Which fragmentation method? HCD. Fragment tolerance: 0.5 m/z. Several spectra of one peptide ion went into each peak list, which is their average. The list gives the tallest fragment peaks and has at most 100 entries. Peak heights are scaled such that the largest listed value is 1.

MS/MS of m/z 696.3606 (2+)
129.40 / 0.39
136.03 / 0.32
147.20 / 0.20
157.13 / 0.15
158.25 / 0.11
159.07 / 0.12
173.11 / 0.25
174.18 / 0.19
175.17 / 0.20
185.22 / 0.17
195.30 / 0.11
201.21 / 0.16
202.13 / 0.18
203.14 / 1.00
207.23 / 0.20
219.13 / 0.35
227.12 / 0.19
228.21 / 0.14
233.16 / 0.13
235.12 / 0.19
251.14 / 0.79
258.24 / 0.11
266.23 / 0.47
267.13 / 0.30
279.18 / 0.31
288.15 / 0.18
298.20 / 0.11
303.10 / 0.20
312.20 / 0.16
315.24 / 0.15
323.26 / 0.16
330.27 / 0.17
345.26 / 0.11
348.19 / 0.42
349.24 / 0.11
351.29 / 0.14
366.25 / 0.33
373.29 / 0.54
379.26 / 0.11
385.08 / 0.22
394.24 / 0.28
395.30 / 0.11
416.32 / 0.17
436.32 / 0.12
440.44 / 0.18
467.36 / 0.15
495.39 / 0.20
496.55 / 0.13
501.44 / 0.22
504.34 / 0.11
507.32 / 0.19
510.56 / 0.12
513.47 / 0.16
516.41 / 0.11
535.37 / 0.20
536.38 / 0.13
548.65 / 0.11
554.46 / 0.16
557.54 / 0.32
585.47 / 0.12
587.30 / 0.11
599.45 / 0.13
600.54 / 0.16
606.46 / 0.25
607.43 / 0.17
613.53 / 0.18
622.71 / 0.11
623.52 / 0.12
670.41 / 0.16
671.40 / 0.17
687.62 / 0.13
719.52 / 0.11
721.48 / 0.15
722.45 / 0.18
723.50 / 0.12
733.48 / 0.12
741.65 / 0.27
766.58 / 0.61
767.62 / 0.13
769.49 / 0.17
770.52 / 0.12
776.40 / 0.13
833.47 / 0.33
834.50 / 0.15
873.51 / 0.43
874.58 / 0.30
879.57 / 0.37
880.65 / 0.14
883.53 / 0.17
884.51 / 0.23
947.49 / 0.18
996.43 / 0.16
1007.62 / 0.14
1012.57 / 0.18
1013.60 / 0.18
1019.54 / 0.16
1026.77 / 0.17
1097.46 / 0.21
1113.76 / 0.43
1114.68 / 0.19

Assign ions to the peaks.
147.20: y(1) +K, 373.29: y(3) +PE, 501.44: y(4) +K, 766.58: y(7) +AGH, 879.57: y(8) +I, 440.44: y(8)++, 1026.77: y(9) +F, 1113.76: y(10) +S, 557.54: y(10)++, 279.18: b(2) +FM, 366.25: b(3) +S, 1019.54: b(9), 258.24: y(2)-H2O, 495.39: b(4)-H2O, 873.51: b(8)-H2O, 251.14: a(2), 348.19: b(3)-H2O or y(6)++, 687.62: prec-H2O++, 767.62: y(7) isotope, 874.58: b(8)-H2O isotope, 880.65: y(8) isotope, 1114.68: y(10) isotope

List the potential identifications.
FMSFIAGHKPEK
Posterior probability: 99%
Next best: none

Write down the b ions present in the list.
b2, b3 and b9.